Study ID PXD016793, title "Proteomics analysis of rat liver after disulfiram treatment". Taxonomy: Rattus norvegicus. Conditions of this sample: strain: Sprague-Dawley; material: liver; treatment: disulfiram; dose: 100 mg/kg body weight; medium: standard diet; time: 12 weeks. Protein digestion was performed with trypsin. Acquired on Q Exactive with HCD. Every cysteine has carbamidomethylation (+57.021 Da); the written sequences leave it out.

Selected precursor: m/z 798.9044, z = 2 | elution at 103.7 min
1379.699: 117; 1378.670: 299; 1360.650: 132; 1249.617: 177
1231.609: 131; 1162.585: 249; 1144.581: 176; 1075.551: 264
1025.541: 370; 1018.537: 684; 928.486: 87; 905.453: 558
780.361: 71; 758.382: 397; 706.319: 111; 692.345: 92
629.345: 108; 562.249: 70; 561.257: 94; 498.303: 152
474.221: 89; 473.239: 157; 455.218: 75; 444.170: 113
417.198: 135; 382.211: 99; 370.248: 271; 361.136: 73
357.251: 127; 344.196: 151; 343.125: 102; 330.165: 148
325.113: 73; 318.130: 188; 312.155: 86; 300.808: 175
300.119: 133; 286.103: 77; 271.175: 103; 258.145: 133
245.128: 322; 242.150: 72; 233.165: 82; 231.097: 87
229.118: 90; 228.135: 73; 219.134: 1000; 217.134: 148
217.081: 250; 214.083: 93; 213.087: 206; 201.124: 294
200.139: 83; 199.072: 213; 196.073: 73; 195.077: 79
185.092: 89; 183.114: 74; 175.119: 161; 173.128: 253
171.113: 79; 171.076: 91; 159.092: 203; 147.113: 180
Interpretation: KAAVQMEFLGSSETV, 99%
Modifications: none | Formula: C69H113N17O24S | Precursor error: +4.8 ppm | Backbone bonds with an ion: 12 of 14 | Protein: Solute carrier family 2, facilitated glucose transporter member 2 (Slc2a2, Q68FZ1) | Location: 508-522 | Taxon: Rattus norvegicus | Precursor neutral mass: 1595.794 Da | Order not shown by the fragments: K1-A2, T14-V15
Assigned peaks: 219.134 [y2] | 1018.537 [b9] | 905.453 [b8] | 758.382 [b7] | 1378.670 [b13] | 201.124 [y2-H2O] | 370.248 [b4] | 1075.551 [b10] | 217.081 [internal SE] | 1162.585 [b11] | 199.072 [internal SE-H2O] | 213.087 [internal ET-H2O] | 318.130 [internal SET] | 1249.617 [b12] | 1144.581 [b11-H2O] | 498.303 [b5] | 330.165 [y3-H2O] | 417.198 [y4-H2O] | 300.119 [internal SET-H2O] | 258.145 [internal LGS] | 1360.650 [b13-H2O] | 1231.609 [b12-H2O] | 629.345 [b6] | 271.175 [b3] | 561.257 [y6-H2O] | 692.345 [y7] | 231.097 [internal ET] | 200.139 [b2] | 171.113 [internal AV] | 183.114 [b2-NH3] | 361.136 [internal GSSE] | 228.135 [internal VQ] | 242.150 [internal AAV]